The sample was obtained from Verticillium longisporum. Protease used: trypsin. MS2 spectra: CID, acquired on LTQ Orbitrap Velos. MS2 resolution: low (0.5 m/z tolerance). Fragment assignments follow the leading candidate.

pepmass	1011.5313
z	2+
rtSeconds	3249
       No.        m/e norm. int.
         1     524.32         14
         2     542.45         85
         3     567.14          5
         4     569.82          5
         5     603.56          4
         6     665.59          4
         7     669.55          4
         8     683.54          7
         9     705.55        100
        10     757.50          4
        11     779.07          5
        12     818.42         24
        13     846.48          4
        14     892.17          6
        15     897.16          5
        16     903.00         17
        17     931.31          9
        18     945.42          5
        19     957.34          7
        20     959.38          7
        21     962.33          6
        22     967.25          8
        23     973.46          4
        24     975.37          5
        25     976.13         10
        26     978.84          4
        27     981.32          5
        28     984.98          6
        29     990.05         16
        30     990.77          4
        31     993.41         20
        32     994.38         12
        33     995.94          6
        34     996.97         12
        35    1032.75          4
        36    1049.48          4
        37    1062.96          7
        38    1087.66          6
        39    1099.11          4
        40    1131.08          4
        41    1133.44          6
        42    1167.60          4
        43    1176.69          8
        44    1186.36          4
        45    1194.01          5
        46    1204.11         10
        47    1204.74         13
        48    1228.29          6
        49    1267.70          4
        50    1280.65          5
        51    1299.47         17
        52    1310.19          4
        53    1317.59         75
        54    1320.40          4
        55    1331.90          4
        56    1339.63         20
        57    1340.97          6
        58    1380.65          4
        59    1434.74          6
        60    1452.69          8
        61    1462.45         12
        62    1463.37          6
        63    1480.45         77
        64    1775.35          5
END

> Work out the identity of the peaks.
524.32 y6-H2O | 542.45 y6 | 683.54 b8 | 705.55 y7 | 818.42 y8 | 846.48 b9 | 897.16 y18++ | 967.25 y20-H2O++ | 973.46 y10-NH3 | 976.13 y20++ | 1133.44 b12 | 1176.69 y12 | 1204.74 b13 | 1317.59 b14 | 1339.63 y13 | 1434.74 y14-H2O | 1452.69 y14 | 1480.45 b15

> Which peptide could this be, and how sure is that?
* ATGAVAVLYDATALYPGSGPK | confident, 99%

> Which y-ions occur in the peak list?
y6, y7, y8, y12, y13, y14, y18 and y20.